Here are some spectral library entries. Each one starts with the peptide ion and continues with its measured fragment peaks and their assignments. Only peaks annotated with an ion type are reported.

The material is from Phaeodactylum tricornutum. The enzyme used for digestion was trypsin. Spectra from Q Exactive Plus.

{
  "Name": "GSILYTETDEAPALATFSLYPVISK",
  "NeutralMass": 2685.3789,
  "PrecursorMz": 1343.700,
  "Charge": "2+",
  "ions": [[1577.882, 66, "y15"], [1507.858, 781, "y14 isotope"], [1506.849, 445, "y14"], [1226.663, 65, "y11 isotope"], [1225.661, 52, "y11"], [1154.632, 140, "y10"], [1053.589, 70, "y9"], [906.531, 140, "y8"], [845.451, 63, "y16-NH3++"], [706.410, 392, "y6"], [689.372, 58, "y6-NH3"], [617.334, 44, "b6-H2O"], [543.349, 1000, "y5"], [534.295, 65, "b5"], [516.284, 54, "b5-H2O"], [495.209, 43, "internal YTET"], [473.277, 52, "internal LYPV"], [454.267, 68, "internal PALAT"], [397.243, 64, "internal PVIS"], [371.227, 247, "b4"], [360.191, 74, "internal YPV"], [353.217, 164, "b4-H2O"], [347.226, 243, "y3"], [343.234, 75, "a4"], [310.210, 76, "internal PVI"], [282.180, 49, "internal PAL"], [277.153, 60, "internal LY"], [258.144, 296, "b3"], [240.133, 491, "b3-H2O"], [234.144, 172, "y2"], [197.128, 262, "internal PV"]]
}
Match probability: 99%

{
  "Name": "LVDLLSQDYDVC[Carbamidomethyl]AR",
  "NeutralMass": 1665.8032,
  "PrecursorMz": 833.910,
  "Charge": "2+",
  "ions": [[1454.653, 194, "y12"], [1339.623, 85, "y11"], [1226.545, 377, "y10"], [1113.461, 983, "y9"], [1096.437, 65, "y9-NH3"], [1095.454, 36, "y9-H2O"], [1026.428, 199, "y8"], [1009.401, 77, "y8-NH3"], [1008.422, 33, "y8-H2O"], [898.369, 257, "y7"], [783.342, 330, "y6"], [620.281, 103, "y5"], [554.352, 32, "b5"], [526.356, 40, "a5"], [505.254, 364, "y4"], [441.270, 194, "b4"], [413.275, 203, "a4"], [406.185, 147, "y3"], [389.159, 41, "y3-NH3"], [342.201, 237, "internal DLL"], [328.186, 1000, "b3"], [246.155, 53, "y2"], [244.092, 33, "internal QD"], [229.117, 178, "internal DL"], [227.174, 78, "internal LL"], [216.097, 35, "internal SQ"], [215.102, 31, "internal VD"], [213.159, 254, "b2"], [201.122, 186, "internal LS"], [199.180, 64, "internal LL-CO"], [185.164, 368, "a2"], [183.112, 35, "internal LS-H2O"], [175.118, 207, "y1"], [173.128, 29, "internal LS-CO"], [158.092, 30, "y1-NH3"], [136.075, 151, "imm Y"]]
}
Match probability: 99%